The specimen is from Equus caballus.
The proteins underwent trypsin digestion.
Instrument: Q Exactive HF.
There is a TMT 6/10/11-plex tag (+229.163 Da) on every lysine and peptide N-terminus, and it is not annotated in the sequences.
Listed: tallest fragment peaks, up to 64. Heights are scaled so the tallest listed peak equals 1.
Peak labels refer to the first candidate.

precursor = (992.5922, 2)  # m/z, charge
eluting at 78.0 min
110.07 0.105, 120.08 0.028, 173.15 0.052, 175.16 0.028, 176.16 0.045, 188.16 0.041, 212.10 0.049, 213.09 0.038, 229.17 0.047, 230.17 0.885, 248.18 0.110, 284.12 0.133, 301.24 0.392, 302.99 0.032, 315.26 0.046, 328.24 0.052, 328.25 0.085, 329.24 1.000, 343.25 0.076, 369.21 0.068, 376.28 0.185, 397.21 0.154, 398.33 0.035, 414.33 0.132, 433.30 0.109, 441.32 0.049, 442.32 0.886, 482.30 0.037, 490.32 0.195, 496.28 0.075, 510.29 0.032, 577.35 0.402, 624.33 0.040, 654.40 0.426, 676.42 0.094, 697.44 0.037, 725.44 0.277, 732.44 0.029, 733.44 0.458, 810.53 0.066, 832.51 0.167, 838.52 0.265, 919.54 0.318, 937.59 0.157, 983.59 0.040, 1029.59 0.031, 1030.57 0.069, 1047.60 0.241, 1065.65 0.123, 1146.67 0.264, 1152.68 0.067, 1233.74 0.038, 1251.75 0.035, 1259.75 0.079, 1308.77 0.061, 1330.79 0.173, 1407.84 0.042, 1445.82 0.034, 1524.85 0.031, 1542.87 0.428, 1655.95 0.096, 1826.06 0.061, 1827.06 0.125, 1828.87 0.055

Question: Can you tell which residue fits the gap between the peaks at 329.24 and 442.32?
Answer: Peak-to-peak difference 113.08; matches leucine or isoleucine (L/I), residue mass 113.08.

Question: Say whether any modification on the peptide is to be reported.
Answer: No, nothing to report.

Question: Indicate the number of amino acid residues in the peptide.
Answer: Peptide length = 16 residues.

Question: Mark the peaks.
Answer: 376.28 y1, 433.30 y2, 490.32 y3, 577.35 y4, 676.42 y5, 733.44 y6, 832.51 y7, 919.54 y8, 1047.60 y9, 1146.67 y10, 1259.75 y11, 1330.79 y12, 1445.82 y13, 1542.87 y14, 1655.95 y15, 329.24 b1, 442.32 b2, 654.40 b4, 725.44 b5, 838.52 b6, 937.59 b7, 1065.65 b8, 1152.68 b9, 1251.75 b10, 1308.77 b11, 1407.84 b12, 1029.59 y9-H2O, 1030.57 y9-NH3, 1524.85 y14-H2O, 1233.74 b10-H2O, 301.24 a1, 414.33 a2, 697.44 a5, 810.53 a6, 983.59 p-H2O 2+, 213.09 int PD, 284.12 int PDA, 397.21 int LPDA, 496.28 int PDAIV, 624.33 int PDAIVQ, 230.17 cleaved tag

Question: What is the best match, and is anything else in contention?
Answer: VLPDAIVQSVGVSGGK
Reliability: 99%

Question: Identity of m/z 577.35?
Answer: The peak at m/z 577.35 comes from y4, that is, the last 4 residues (SGGK), charge 1+.

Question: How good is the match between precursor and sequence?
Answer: The theoretical value, m/z 992.5958, yields a relative error of -3.6 ppm.

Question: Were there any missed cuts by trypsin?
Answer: No, none.